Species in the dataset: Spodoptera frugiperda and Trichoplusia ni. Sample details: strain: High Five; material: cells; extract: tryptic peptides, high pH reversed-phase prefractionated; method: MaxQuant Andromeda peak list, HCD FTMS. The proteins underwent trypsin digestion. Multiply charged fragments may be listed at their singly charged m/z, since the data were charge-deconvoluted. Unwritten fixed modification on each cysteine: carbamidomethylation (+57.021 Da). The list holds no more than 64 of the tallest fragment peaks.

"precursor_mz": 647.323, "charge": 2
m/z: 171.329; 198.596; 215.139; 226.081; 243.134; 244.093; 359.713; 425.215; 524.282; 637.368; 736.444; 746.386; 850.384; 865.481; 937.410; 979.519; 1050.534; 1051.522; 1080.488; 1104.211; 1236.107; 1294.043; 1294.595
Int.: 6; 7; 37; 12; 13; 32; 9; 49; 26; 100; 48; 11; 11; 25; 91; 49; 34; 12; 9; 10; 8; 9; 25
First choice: ENANEVLVYSR
P(correct): 99%
Mods: none
Monoisotopic mass: 1292.6361 Da
Matched intensity: 55%
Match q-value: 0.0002
Fragment annotation: 226.08: b2-H2O | 244.09: b2 | 359.71: y6-H2O(2+) | 425.22: y3 | 524.28: y4 | 637.37: y5 | 736.44: y6 | 865.48: y7 | 979.52: y8